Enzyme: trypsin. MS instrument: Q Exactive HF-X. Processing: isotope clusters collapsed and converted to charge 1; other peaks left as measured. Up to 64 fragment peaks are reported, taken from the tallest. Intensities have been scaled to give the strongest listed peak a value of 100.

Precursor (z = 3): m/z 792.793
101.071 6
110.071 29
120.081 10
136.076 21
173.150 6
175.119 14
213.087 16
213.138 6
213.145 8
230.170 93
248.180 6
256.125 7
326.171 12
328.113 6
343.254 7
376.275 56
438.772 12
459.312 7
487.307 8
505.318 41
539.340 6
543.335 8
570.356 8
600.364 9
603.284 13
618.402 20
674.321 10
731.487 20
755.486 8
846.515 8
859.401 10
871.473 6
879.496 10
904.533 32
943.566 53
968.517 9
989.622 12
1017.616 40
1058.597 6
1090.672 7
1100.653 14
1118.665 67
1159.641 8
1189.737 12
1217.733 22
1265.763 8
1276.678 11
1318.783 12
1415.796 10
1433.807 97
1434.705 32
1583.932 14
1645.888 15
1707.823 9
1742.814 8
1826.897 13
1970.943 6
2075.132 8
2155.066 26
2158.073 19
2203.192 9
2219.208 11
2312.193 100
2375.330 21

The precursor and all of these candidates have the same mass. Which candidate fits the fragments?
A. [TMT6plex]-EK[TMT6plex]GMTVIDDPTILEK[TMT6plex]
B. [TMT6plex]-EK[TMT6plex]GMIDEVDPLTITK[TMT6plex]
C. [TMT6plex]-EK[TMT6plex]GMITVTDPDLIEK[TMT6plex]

C, sequence [TMT6plex]-EK[TMT6plex]GMITVTDPDLIEK[TMT6plex].

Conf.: very strong, 99%
Peak assignments:
mz,ion
213.087,int DP
230.170,tag ion
326.171,int PDL
328.113,int DPD
376.275,y1
487.307,y2-18
505.318,y2
600.364,b7-18^2+
618.402,y3
731.487,y4
755.486,b3-18
846.515,y5
871.473,b12-17^2+
904.533,b4
943.566,y6
989.622,a5
1017.616,b5
1058.597,y7
1090.672,a6
1100.653,b6-18
1118.665,b6
1159.641,y8
1189.737,a7
1217.733,b7
1318.783,b8
1415.796,b9-18
1433.807,b9
1645.888,b11